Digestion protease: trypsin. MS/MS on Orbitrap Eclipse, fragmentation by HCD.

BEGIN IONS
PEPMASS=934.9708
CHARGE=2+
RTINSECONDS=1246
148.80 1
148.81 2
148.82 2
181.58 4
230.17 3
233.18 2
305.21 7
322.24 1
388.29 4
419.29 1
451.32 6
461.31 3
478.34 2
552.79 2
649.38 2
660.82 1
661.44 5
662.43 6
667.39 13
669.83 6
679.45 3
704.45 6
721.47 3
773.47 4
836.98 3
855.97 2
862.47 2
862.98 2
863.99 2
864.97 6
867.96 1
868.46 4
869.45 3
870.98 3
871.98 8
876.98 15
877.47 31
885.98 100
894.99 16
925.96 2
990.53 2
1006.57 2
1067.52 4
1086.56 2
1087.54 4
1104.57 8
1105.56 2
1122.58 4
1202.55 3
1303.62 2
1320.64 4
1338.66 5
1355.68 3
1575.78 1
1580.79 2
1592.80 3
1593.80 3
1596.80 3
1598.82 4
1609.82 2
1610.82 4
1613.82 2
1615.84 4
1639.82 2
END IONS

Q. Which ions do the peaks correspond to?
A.
305.21 → tag ion
451.32 → y1
461.31 → b1
552.79 → b7-H3PO4 2+
649.38 → y3-H2O
660.82 → b9-H3PO4 2+
667.39 → y3
704.45 → b3
773.47 → b4-H3PO4
869.45 → y5
885.98 → precursor-H3PO4 2+
925.96 → precursor-H2O 2+
1067.52 → y7-H3PO4
1104.57 → b7-H3PO4
1202.55 → b7
1320.64 → b9-H3PO4

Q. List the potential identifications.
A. [TMTpro]-RSRS[Phospho]ESDSEK[TMTpro]
Confidence in the match: highly likely
Also possible: [TMTpro]-RS[Phospho]RSESDSEK[TMTpro], less likely
Too few site-determining ions to place the modification firmly.

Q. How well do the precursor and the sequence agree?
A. Calculated m/z: 934.9716; error: -0.8 ppm.

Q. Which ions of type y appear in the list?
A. y1, y3 and y5.

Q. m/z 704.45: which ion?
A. The signal at m/z 704.45 corresponds to b3, namely the first 3 residues (RSR), charge 1+.